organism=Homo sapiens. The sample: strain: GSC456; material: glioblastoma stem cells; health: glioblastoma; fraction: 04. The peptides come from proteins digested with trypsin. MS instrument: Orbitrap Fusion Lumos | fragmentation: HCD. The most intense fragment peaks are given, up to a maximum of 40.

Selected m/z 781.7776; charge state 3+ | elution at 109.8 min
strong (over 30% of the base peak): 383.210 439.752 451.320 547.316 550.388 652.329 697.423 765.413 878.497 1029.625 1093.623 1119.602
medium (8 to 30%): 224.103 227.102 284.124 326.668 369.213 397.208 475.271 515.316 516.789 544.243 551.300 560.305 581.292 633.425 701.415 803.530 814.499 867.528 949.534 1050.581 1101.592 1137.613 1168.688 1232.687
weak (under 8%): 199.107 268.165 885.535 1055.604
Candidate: [TMTpro]-EM[Oxidation]ALLATSLPEGIM[Oxidation]VK[TMTpro], firm, 99%
Mods: a TMTpro tag on the N-terminus, oxidation on M2, oxidation on M14 and a TMTpro tag on K16 | Molecular formula: C91[13C]14H181N19[15N]4O31S2 | Calculated mass: 2342.3086 Da | Mass error: +1.0 ppm | Explained intensity: 75% | Backbone bonds with an ion: 12 of 15 | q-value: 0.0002 | Source protein: (E3-independent) E2 ubiquitin-conjugating enzyme (UBE2O, Q9C0C9) | Location: 961-976 | Organism: Homo sapiens | Order not fixed by the main ion series: E1-M2, P10-E11, G12-I13
Fragment annotation:
  765.413 b4
  1093.623 y7
  451.320 y1
  652.329 b3
  547.316 y7^2
  1029.625 y7-CH4SO
  878.497 b5
  550.388 y2
  697.423 y3
  1119.602 b8-H2O
  949.534 b6
  633.425 y3-CH4SO
  1232.687 b9-H2O
  284.124 int. PEG
  867.528 y5
  803.530 y5-CH4SO
  227.102 int. PE
  1050.581 b7
  1137.613 b8
  701.415 b4-CH4SO
  814.499 b5-CH4SO
  581.292 b2
  397.208 int. LPEG
  544.243 int. PEGIM[Oxidation]
  515.316 y7-CH4SO^2
  885.535 b6-CH4SO
  199.107 int. PE-CO